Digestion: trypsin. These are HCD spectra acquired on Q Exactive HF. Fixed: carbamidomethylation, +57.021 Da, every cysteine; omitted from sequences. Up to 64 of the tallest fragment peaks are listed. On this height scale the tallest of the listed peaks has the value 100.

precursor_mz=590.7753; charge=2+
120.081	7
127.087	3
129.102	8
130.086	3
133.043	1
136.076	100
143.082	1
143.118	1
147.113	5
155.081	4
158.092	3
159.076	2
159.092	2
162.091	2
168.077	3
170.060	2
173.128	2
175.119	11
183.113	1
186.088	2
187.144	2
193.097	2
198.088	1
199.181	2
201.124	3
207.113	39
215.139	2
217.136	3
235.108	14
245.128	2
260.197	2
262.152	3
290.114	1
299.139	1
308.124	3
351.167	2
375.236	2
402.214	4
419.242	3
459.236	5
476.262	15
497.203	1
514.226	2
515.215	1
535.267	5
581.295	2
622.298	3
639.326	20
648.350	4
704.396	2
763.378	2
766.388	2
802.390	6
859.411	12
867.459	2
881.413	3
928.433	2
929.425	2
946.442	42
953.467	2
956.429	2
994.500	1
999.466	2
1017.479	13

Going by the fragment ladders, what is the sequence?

Charge 2+ and m/z 590.7753 put the neutral mass of the precursor at 1179.536 Da.

Starting from water plus a proton (19.018), the y series reads from the C-terminus:
y1 175.119: +156.101 = R
y3 419.242: +244.123 = possibly F + P, or L/I + M (order not shown)
y4 476.262: +57.020 = G
y5 639.326: +163.064 = Y
y6 802.390: +163.064 = Y
y7 859.411: +57.021 = G
y8 946.442: +87.031 = S
y9 1017.479: +71.037 = A
MH+ minus the last y ion: 163.06 = Y

Reading, N- to C-terminus: YASGYYG[244.123]R (unresolved stretches are given as masses).

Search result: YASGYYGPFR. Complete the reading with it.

PF weighs 244.121, for the gap of 244.123.
Total: 1179.535 Da calculated, 1179.536 Da from the precursor.

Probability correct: 0.99
Peak identities: immonium F at 120.081 | int. GP-CO at 127.087 | immonium Y at 136.076 | int. GP at 155.081 | y1-NH3+ at 158.092 | int. AS at 159.076 | y1+ at 175.119 | a2+ at 207.113 | int. PF-CO at 217.136 | b2+ at 235.108 | int. PF at 245.128 | int. SGY-H2O at 290.114 | int. SGY at 308.124 | y3-NH3+ at 402.214 | y3+ at 419.242 | y4-NH3+ at 459.236 | y4+ at 476.262 | y5-NH3+ at 622.298 | y5+ at 639.326 | y6+ at 802.390 | y7+ at 859.411 | y8-H2O+ at 928.433 | y8+ at 946.442 | y9-H2O+ at 999.466 | y9+ at 1017.479